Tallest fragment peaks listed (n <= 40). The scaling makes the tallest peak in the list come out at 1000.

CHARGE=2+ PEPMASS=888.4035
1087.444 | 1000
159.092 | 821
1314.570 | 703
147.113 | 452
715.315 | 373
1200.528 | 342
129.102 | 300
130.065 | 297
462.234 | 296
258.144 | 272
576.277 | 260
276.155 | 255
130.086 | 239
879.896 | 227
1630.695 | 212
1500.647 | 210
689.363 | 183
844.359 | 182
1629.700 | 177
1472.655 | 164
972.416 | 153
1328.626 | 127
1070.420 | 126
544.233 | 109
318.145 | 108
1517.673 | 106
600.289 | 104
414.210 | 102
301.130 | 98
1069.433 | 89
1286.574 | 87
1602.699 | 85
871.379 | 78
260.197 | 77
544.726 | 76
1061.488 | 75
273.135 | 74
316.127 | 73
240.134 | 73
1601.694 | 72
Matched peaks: 129.10 is y1-18, 130.09 is y1-17, 147.11 is y1, 159.09 is imm. W, 258.14 is y2-18, 273.14 is internal NW-28, 276.16 is y2, 301.13 is internal NW, 316.13 is internal WE, 414.21 is b3, 462.23 is y3, 576.28 is y4, 600.29 is b4, 689.36 is y5, 715.32 is b5, 844.36 is b6, 879.90 is parent-17(2+), 972.42 is b7, 1061.49 is y8, 1069.43 is b8-18, 1070.42 is b8-17, 1087.44 is b8, 1200.53 is b9, 1286.57 is a10, 1314.57 is b10, 1472.66 is y11-18, 1500.65 is b11, 1601.69 is y12-18, 1602.70 is y12-18 M+1, 1629.70 is b12, 1630.70 is b12 M+1
Peptide call: REQWDEQDINWEK (confident)
Modifications: none
Formula: C77H110N22O27
Error: +0.8 ppm
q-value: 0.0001
Order not fixed by the main ion series: R1-Q3

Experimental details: Conditions of this sample: organism: Metallosphaera javensis; material: whole cells; treatment: none (host monoculture). The protein sample was treated with trypsin for digestion. Instrument = Orbitrap Exploris 480; fragmentation = HCD.